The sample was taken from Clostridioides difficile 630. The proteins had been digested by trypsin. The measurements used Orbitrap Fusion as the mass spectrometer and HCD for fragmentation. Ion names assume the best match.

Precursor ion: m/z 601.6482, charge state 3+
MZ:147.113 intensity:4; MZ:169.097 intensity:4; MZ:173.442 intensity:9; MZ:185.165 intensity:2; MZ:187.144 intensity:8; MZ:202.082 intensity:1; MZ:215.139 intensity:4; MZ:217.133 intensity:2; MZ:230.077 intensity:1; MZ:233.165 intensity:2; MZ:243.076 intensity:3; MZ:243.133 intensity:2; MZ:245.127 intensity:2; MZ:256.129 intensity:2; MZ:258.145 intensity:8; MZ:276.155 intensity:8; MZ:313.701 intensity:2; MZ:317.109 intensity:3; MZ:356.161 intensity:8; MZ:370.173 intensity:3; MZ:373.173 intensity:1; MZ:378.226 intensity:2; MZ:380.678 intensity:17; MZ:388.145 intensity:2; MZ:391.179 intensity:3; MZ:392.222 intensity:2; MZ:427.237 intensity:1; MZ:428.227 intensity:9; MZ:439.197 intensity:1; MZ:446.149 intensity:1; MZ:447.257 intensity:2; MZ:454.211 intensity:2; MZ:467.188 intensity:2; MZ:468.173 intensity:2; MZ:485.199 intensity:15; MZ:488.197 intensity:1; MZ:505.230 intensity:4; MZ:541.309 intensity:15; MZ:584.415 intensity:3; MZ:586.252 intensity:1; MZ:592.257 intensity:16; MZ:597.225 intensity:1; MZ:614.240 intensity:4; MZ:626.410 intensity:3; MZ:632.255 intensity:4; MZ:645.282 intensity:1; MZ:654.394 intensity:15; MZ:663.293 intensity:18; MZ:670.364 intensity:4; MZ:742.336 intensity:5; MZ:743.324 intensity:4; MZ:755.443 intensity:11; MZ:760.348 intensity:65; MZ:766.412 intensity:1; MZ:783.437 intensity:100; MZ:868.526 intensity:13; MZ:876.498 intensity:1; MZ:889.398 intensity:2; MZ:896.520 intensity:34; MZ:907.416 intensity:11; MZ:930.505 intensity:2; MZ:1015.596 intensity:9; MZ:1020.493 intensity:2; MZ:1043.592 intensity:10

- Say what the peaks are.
  147.11 y(1)
276.16 y(2)
391.18 y(3)
505.23 y(4)
592.26 y(5)
663.29 y(6)
760.35 y(7)
380.68 y(7)²⁺
907.42 y(8)
454.21 y(8)²⁺
1020.49 y(9)
428.23 b(4)
541.31 b(5)
654.39 b(6)
783.44 b(7)
392.22 b(7)²⁺
896.52 b(8)
1043.59 b(9)
258.15 y(2)-H2O
373.17 y(3)-H2O
488.20 y(4)-NH3
645.28 y(6)-H2O
742.34 y(7)-H2O
743.32 y(7)-NH3
889.40 y(8)-H2O
766.41 b(7)-NH3
755.44 a(7)
868.53 a(8)
1015.60 a(9)
169.10 int. PA
202.08 int. SN
215.14 int. LE-CO
217.13 int. FP-CO
230.08 int. ND
243.13 int. LE
245.13 int. FP
256.13 int. PAS
317.11 int. SND
370.17 int. PASN
388.15 int. ASND
446.15 int. SNDE
485.20 int. PASND
614.24 int. PASNDE

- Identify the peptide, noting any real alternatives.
  1. VRGDILEIFPASNDEK [0.99]

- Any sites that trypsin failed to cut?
  1, namely after R2.

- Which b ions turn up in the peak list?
  b4, b5, b6, b7, b8 and b9.

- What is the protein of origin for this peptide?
  UvrABC system protein B (uvrB, Q180R0), residues 193 to 208.